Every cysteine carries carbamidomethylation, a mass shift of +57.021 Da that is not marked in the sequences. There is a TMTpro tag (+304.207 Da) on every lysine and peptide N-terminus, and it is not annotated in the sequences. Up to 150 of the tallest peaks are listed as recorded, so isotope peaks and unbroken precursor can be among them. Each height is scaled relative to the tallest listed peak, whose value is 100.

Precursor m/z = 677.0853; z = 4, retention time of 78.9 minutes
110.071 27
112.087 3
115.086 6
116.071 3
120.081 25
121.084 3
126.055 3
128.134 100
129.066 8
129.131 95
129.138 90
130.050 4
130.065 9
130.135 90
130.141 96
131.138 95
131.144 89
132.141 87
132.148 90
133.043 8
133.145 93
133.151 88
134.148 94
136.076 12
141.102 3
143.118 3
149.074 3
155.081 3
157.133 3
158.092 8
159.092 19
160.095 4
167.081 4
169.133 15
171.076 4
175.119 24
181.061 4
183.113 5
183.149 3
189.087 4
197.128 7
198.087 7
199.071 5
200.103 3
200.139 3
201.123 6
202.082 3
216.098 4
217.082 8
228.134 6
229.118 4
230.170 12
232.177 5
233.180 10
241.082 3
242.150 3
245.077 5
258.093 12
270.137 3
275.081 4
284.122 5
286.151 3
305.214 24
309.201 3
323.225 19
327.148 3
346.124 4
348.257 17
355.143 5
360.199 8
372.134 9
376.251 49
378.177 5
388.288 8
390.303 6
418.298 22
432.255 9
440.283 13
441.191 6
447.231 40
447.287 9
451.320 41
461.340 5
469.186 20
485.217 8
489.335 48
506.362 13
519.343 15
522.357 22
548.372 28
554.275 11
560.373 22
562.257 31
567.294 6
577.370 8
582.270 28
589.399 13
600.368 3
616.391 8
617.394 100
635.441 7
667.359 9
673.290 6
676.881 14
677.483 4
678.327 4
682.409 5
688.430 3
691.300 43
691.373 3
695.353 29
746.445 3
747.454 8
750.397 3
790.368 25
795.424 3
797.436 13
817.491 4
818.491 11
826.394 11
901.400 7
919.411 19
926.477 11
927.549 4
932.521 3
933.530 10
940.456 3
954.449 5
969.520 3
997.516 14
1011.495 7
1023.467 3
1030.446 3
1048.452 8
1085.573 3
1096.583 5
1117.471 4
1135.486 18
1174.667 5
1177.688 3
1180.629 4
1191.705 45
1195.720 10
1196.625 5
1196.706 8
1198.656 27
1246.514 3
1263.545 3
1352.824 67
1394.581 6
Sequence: ALQPPCNLLMQSEEVEDSGGAR (99%)
Chemical formula: C106[13C]7H186N30[15N]2O40S2 | Precursor error: -0.0 ppm | Intensity explained: 67% | Bond coverage: 16 of 21 | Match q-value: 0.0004 | Measured neutral mass: 2704.312 Da | Order not fixed by the main ion series: P4-N7, G19-A21
Explained peaks: 128.134 is reporter ion, 617.394 is b3, 130.141 is reporter ion, 129.131 is reporter ion, 131.138 is reporter ion, 134.148 is reporter ion, 133.145 is reporter ion, 129.138 is reporter ion, 130.135 is reporter ion, 132.148 is reporter ion, 131.144 is reporter ion, 133.151 is reporter ion, 132.141 is reporter ion, 376.251 is b1, 489.335 is b2, 691.300 is y7, 447.231 is y5, 562.257 is y6, 695.353 is PPCNLL internal, 582.270 is PPCNL internal, 1198.656 is b8, 790.368 is y8, 175.119 is y1, 305.214 is whole tag, 469.186 is PPCN internal, 919.411 is y9, 1135.486 is y11, 348.257 is a1, 589.399 is a3, 372.134 is PCN internal, 485.217 is PCNL internal, 133.043 is immonium C(cam), 360.199 is y4, 1048.452 is y10, 158.092 is y1-NH3, 901.400 is y9-H2O, 1394.581 is y13, 673.290 is y7-H2O, 461.340 is a2, 355.143 is PPC internal, 346.124 is SEE internal, 1117.471 is y11-H2O, 1263.545 is y12, 1085.573 is b7, 112.087 is immonium R-NH3, 286.151 is y3-NH3, 202.082 is SGG internal, 600.368 is b3-NH3, 1246.514 is y12-NH3, 1030.446 is y10-H2O

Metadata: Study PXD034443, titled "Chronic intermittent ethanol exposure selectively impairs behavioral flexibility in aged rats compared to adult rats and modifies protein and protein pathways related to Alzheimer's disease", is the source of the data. Sample: Rattus norvegicus. The sample: material: hippocampus; time: aged (70 weeks old at start); tmt mix: ethanol gavage and water gavage rats; fraction: 23. Proteins were subjected to digestion with trypsin. Spectrometer: Q Exactive HF.